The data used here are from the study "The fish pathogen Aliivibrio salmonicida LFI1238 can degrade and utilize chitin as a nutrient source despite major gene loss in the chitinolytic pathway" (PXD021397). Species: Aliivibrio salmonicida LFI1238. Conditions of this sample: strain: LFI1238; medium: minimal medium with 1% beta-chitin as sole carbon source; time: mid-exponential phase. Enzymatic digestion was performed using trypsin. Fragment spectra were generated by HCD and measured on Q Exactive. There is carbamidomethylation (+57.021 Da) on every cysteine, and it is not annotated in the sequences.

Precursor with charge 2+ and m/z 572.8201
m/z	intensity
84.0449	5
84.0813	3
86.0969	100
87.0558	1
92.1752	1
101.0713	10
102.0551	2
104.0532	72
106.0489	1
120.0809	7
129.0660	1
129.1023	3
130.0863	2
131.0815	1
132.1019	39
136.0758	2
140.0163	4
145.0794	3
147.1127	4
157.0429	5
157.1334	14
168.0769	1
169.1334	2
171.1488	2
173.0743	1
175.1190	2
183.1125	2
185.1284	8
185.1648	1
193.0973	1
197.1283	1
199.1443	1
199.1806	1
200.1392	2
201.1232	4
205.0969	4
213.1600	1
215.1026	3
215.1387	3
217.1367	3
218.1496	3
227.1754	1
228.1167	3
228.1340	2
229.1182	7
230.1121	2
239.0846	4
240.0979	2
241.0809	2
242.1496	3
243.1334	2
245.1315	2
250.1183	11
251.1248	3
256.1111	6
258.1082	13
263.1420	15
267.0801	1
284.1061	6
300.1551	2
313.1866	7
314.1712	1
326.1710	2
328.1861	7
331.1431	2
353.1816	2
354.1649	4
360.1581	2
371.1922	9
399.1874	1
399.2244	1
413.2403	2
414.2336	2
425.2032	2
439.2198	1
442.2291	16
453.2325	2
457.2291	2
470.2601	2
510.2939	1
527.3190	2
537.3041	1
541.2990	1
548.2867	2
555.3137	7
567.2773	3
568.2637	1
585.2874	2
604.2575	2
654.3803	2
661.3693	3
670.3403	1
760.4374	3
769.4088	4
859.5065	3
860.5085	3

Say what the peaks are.
132.1019	y1
263.1420	y2
185.1284	b2
313.1866	b3
442.2291	b4
555.3137	b5
654.3803	b6
769.4088	b7
245.1315	y2-18
425.2032	b4-17
537.3041	b5-18
157.1334	a2
414.2336	a4
527.3190	a5
185.1648	internal IV-28
201.1232	internal DL-28
213.1600	internal IV
215.1026	internal VD
215.1387	internal EI-28
229.1182	internal DL
230.1121	internal QE-28
240.0979	internal QE-18
242.1496	internal IQ
243.1334	internal EI
258.1082	internal QE
328.1861	internal IVD
353.1816	internal IQE-18
360.1581	internal DLM
371.1922	internal IQE
457.2291	internal EIVD
470.2601	internal QEIV
84.0449	imm. E-18
86.0969	imm. L/I
101.0713	imm. Q
102.0551	imm. E
104.0532	imm. M

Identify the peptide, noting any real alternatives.
1. AIQEIVDLMI, 0.99

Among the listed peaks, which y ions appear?
y1 and y2.

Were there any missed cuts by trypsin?
No.